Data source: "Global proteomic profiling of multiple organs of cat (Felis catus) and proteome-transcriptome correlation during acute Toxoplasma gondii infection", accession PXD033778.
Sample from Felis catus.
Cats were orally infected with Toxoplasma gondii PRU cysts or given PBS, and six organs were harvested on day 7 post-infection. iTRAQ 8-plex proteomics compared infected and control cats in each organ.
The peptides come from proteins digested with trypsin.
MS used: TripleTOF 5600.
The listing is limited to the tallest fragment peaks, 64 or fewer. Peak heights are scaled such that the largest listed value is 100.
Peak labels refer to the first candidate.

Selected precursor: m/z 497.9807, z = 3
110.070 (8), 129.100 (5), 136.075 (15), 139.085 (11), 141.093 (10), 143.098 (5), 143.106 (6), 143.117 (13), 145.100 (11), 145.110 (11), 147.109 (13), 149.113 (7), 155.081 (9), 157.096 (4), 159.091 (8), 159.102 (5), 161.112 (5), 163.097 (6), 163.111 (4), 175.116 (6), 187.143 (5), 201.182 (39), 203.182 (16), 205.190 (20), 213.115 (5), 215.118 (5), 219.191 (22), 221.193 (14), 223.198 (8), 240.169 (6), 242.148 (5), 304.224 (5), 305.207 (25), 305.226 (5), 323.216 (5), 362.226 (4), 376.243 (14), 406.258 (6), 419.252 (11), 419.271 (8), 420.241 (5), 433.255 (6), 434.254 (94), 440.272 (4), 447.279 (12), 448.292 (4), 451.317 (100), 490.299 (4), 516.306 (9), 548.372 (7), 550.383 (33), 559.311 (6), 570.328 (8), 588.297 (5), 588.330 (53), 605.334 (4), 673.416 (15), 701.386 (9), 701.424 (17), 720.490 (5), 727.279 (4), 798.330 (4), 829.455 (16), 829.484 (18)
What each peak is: y1 451.317; y2 550.383; y4 720.490; b1 434.254; b3 588.330; b4 701.424; b6 829.484; a1 406.258; a4 673.416; internal-PG 155.081; internal-GIA 242.148
Likeliest peptide: [iTRAQ8plex]-EPGIAGLVK[iTRAQ8plex]
Confidence: 0.99
Chemical formula: C54[13C]14H118N16[15N]2O18; Error: -5.3 ppm; Backbone bonds with an ion: 7 of 8; From protein: Thymocyte nuclear protein 1 (THYN1, A0ABI7XBA0); Species: Felis catus; Observed mass: 1490.920 Da